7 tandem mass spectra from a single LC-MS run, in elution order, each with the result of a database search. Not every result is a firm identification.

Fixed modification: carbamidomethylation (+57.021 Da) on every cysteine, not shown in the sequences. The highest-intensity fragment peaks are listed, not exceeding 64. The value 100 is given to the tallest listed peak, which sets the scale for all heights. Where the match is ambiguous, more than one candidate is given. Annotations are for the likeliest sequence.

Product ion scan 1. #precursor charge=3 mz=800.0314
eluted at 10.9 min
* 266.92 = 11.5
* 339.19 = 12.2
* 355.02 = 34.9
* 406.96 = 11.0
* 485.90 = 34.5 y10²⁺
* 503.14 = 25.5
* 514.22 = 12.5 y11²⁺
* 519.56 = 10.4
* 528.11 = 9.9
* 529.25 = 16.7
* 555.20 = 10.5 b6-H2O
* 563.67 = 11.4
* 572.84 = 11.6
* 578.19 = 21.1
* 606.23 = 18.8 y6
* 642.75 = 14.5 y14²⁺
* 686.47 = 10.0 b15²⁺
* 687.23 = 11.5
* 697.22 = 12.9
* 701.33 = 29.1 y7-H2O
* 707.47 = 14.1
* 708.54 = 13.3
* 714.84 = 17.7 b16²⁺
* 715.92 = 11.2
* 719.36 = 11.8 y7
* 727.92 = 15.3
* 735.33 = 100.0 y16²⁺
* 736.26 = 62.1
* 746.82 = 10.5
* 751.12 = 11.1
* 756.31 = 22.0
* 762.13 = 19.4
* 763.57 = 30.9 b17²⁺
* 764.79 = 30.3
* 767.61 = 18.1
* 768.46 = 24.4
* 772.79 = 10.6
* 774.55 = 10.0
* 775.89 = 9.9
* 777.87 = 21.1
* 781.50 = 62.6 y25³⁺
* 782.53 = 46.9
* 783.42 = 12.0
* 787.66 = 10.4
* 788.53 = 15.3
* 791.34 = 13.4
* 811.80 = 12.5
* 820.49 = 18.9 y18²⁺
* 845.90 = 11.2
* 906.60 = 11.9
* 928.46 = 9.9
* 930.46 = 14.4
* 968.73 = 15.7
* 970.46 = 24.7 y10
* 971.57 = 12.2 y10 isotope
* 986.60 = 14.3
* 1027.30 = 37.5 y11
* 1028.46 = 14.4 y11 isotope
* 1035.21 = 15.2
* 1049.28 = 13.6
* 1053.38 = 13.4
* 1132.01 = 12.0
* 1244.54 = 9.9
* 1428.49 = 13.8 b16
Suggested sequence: GESGNKGEP[+15.9949]GSVGAQGPPGP[+15.9949]SGEEGK
Match probability: 0.60
Lower-ranked matches: GESGNKGEP[+15.9949]GSVGAQGPP[+15.9949]GPSGEEGK, 0.05

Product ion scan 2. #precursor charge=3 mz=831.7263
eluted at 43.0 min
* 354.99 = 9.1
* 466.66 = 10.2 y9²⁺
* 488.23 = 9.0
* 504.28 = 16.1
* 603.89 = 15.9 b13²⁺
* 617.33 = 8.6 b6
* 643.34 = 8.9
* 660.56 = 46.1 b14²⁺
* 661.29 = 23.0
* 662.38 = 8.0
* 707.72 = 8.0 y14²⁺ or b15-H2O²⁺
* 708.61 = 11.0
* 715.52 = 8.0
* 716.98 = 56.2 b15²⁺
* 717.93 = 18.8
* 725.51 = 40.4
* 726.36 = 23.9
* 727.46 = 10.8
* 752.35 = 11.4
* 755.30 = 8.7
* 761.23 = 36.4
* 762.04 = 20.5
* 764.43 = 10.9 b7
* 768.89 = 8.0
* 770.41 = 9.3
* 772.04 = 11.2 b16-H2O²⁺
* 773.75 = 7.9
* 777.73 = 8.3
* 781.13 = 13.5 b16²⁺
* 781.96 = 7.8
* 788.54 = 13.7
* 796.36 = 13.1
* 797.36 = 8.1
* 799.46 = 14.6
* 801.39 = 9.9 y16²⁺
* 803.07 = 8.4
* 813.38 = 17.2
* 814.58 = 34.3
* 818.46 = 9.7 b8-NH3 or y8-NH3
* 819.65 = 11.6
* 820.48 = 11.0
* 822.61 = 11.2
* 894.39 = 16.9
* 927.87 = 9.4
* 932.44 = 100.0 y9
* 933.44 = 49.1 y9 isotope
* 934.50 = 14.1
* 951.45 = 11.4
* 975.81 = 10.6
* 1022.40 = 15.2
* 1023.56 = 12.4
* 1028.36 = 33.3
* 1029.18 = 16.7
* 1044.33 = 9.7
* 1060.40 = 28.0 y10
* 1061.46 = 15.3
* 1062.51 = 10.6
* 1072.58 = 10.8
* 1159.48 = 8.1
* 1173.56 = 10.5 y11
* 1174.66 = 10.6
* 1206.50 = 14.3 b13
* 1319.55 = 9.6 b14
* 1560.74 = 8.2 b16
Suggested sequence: VSTNSQM[+15.9949]AGDAAGLLQPSEQTAGDK picked at isotope +1
Match probability: 0.90

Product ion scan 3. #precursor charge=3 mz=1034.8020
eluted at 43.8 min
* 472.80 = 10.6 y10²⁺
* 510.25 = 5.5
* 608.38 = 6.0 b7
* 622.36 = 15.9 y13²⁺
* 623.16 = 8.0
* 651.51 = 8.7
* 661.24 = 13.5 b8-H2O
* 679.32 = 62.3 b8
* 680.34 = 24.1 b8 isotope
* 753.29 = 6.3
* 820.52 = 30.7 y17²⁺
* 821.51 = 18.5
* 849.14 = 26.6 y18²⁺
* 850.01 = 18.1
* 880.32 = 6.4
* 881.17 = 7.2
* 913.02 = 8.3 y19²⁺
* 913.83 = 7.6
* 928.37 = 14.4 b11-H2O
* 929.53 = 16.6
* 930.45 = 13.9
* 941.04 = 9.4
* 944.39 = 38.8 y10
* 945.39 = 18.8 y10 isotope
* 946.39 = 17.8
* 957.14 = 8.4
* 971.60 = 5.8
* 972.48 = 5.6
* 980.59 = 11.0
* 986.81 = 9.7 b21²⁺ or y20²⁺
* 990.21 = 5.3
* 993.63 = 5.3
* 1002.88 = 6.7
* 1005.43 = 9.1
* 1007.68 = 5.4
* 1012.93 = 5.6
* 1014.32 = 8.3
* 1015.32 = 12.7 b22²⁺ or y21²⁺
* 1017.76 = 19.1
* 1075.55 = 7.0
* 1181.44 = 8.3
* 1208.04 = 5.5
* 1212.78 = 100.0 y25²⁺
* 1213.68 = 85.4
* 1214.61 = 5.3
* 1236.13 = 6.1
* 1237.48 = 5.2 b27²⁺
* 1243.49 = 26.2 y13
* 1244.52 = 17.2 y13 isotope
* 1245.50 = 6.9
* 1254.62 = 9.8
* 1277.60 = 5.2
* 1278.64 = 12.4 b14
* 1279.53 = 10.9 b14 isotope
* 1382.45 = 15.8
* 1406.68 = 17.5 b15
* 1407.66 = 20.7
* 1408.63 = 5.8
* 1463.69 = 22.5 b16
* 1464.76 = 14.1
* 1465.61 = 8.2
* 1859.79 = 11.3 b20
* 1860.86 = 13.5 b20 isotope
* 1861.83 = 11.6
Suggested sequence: GLP[+15.9949]GPP[+15.9949]GAP[+15.9949]GPQGFQGPP[+15.9949]GEP[+15.9949]GEP[+15.9949]GGSGPM[+15.9949]GPR
Match probability: 0.30

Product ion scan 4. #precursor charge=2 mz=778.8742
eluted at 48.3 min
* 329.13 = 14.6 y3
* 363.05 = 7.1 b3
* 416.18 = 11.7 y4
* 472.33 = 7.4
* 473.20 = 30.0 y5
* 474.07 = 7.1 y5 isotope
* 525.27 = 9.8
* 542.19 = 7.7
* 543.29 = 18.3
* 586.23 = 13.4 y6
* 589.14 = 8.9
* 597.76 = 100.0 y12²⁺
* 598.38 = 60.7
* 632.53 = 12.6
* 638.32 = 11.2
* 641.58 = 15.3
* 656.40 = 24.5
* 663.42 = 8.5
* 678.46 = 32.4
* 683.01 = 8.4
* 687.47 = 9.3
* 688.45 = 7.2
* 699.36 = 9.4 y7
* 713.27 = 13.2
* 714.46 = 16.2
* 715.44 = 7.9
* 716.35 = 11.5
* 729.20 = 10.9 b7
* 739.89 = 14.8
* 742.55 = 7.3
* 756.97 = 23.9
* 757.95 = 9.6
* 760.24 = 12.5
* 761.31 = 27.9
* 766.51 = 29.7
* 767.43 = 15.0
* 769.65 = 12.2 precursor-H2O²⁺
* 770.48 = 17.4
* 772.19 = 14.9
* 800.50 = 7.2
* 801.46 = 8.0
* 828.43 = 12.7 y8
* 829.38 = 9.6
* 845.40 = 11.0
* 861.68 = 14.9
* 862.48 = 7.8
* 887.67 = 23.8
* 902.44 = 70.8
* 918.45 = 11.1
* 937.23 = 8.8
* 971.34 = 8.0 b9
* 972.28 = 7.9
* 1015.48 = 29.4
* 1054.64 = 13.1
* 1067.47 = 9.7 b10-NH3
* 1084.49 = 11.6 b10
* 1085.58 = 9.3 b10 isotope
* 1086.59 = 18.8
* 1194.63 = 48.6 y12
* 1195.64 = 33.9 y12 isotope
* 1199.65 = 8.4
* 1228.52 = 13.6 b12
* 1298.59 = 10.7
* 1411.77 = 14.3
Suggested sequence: N[+0.9840]SCPPTAELLGSPGR
Match probability: 0.90

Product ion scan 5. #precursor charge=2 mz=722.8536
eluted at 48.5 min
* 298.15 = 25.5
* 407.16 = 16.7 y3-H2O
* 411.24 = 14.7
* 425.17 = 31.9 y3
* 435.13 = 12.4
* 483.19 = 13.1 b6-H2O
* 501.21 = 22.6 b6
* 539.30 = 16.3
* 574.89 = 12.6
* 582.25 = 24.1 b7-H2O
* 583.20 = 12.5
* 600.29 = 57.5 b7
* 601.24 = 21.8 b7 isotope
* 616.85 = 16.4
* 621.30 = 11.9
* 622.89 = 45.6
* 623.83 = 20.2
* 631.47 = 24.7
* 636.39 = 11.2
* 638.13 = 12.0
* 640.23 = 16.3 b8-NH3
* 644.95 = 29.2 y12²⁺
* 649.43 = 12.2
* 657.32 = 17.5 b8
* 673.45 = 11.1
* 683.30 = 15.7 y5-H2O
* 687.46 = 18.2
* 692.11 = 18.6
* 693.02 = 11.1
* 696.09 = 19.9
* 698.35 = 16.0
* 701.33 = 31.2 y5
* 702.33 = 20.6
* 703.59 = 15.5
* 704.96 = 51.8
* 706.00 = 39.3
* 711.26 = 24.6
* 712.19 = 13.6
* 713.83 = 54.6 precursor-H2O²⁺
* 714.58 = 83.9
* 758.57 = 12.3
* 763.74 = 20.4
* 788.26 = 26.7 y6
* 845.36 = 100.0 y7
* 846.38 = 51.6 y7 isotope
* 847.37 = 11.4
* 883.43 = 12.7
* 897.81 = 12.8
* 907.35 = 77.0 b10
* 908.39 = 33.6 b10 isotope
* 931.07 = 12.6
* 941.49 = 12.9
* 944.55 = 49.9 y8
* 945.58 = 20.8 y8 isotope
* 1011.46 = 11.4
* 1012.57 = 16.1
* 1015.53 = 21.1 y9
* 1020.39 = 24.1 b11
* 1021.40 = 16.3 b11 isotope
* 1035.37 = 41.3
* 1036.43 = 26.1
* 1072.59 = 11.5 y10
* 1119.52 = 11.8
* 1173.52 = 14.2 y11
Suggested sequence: GVN[+0.9840]TGAVGSYIYDK
Match probability: 0.98

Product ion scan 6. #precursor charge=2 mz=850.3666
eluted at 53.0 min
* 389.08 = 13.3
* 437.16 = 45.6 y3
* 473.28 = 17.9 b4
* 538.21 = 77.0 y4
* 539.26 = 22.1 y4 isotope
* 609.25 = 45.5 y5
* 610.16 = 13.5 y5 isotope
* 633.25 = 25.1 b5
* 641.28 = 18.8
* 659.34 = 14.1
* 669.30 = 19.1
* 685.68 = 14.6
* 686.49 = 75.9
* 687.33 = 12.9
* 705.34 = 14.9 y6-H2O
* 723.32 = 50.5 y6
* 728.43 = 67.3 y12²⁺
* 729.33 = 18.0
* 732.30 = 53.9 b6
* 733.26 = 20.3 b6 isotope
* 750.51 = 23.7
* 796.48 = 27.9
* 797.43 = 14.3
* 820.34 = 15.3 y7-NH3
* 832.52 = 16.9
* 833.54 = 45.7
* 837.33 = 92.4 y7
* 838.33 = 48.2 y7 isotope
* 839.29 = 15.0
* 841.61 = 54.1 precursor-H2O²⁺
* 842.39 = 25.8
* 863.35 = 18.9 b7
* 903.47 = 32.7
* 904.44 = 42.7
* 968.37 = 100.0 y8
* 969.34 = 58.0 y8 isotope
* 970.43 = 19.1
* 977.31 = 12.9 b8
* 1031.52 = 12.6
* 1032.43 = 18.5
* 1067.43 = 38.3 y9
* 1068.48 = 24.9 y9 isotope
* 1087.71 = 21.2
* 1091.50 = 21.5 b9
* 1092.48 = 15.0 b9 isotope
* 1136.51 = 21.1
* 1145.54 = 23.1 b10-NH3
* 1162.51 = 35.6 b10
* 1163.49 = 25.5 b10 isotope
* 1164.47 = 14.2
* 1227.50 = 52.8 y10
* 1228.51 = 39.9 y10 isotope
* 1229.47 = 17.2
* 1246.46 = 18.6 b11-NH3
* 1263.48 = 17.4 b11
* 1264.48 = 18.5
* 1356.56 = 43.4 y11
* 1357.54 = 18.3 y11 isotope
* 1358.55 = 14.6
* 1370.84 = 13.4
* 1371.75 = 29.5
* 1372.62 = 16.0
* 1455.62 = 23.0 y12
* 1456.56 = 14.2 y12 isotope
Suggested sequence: MIVECVMNNATCTR[+0.9840]
Match probability: 0.65
Lower-ranked matches: MIVECVMNN[+0.9840]ATCTR, 0.10

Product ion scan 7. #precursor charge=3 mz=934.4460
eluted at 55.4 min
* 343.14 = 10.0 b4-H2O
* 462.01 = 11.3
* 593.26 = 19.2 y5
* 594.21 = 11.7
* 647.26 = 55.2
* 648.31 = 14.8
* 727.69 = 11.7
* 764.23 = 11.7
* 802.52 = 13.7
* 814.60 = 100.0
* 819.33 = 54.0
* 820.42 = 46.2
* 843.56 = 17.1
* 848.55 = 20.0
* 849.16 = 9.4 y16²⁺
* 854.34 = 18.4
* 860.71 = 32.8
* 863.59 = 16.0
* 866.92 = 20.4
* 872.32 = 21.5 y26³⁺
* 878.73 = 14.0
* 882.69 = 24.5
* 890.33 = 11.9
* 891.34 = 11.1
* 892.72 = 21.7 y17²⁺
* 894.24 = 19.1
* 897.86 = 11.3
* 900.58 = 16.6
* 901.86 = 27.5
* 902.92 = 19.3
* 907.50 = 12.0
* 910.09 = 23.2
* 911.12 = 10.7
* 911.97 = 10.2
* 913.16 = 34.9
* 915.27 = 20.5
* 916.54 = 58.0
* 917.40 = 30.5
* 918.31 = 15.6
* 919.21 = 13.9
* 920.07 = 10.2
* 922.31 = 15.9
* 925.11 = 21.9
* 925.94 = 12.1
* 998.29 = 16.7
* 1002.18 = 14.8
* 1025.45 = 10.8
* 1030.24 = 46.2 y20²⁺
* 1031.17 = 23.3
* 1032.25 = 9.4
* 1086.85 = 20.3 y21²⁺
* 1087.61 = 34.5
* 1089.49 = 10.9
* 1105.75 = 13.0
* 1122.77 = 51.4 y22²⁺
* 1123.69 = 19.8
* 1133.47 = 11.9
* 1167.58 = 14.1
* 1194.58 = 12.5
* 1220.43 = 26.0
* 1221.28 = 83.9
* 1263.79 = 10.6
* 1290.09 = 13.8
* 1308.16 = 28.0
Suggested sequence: VSSSPVANGM[+15.9949]ASGSSTVSFSHTLPDFSK picked at isotope +1
Match probability: 0.75
Lower-ranked matches: VSSSPVAN[+0.9840]GM[+15.9949]ASGSSTVSFSHTLPDFSK, 0.10

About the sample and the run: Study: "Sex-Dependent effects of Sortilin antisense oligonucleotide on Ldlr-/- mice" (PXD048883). The material is from Mus musculus. Sample conditions: material: aortic arch; genotype: Ldlr knockout; medium: high-fat diet; time: 15 weeks of treatment; treatment: control antisense oligonucleotide (ASO-CT). Protein digestion was performed with trypsin. The fragmentation method was CID, and the measurements were made on Orbitrap Fusion Lumos. Fragment tolerance: 0.5 m/z.